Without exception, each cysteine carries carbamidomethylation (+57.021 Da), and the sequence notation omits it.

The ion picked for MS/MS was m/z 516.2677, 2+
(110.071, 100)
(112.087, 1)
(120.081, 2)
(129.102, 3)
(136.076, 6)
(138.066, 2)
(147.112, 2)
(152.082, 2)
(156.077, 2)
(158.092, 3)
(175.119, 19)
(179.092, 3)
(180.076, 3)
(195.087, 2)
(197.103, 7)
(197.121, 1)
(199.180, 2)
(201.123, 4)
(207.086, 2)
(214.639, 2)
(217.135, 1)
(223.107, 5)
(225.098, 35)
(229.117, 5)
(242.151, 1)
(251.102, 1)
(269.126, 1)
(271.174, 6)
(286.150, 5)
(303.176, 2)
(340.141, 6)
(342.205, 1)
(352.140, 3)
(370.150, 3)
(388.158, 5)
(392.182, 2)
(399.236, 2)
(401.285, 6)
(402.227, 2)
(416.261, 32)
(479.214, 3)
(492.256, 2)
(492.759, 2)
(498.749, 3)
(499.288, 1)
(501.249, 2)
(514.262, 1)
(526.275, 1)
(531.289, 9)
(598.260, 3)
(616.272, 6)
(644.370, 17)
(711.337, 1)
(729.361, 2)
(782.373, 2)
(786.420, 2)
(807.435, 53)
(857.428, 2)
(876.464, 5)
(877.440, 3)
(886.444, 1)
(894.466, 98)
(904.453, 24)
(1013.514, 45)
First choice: HSYIDLQR
Confidence: confident, 99%
Modifications: none | Chemical formula: C45H70N14O14 | Theoretical neutral mass: 1030.5196 Da | Explained intensity: 76% | Bond coverage: 7 of 7 | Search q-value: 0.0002 | Neutral mass: 1030.521 Da
Peak assignments: 175.12 [y1], 303.18 [y2], 416.26 [y3], 531.29 [y4], 644.37 [y5], 807.44 [y6], 894.47 [y7], 225.10 [b2], 388.16 [b3], 501.25 [b4], 616.27 [b5], 729.36 [b6], 158.09 [y1-NH3], 286.15 [y2-NH3], 399.24 [y3-NH3], 514.26 [y4-NH3], 876.46 [y7-H2O], 877.44 [y7-NH3], 207.09 [b2-H2O], 370.15 [b3-H2O], 598.26 [b5-H2O], 711.34 [b6-H2O], 197.10 [a2], 201.12 [internal ID-CO], 223.11 [internal SY-CO], 229.12 [internal ID], 242.15 [internal LQ], 251.10 [internal SY], 342.21 [internal IDL], 392.18 [internal YID], 479.21 [internal SYID], 110.07 [imm H], 112.09 [imm R-NH3], 136.08 [imm Y]

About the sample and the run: The protein sample was treated with trypsin for digestion. Instrument for these spectra: Orbitrap Fusion Lumos.